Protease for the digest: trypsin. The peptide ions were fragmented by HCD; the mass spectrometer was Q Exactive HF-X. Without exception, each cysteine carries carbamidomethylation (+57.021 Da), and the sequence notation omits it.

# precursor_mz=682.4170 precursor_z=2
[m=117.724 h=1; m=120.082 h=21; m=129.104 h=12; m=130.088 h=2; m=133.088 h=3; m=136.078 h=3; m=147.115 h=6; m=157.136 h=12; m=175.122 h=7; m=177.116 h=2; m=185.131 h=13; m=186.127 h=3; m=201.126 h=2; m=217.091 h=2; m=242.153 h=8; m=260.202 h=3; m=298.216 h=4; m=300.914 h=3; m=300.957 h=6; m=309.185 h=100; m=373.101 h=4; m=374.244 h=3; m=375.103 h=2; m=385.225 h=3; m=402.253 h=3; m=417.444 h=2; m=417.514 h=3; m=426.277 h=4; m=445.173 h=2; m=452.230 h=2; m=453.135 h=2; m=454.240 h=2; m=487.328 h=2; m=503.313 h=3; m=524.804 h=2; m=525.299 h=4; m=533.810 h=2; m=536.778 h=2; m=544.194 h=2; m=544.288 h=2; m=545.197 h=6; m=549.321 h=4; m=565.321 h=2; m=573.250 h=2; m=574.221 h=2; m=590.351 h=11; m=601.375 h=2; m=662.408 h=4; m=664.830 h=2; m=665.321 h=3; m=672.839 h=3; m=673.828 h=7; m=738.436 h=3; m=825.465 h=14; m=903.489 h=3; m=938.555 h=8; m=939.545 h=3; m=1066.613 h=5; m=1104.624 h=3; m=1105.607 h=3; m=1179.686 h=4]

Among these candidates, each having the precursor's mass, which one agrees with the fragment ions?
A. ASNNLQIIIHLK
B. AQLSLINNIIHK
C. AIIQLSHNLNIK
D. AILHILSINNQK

Option C.

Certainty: 99%
Labelled peaks: 129.10 (y1-H2O), 130.09 (y1-NH3), 147.12 (y1), 157.14 (a2), 185.13 (b2), 260.20 (y2), 298.22 (b3), 374.24 (y3), 426.28 (b4), 452.23 (int(LSHN)), 487.33 (y4), 524.80 (y9-H2O++), 525.30 (y9-NH3++), 533.81 (y9++), 590.35 (y10++), 601.38 (y5), 738.44 (y6), 825.47 (y7), 938.56 (y8), 1066.61 (y9), 1104.62 (b10), 1179.69 (y10)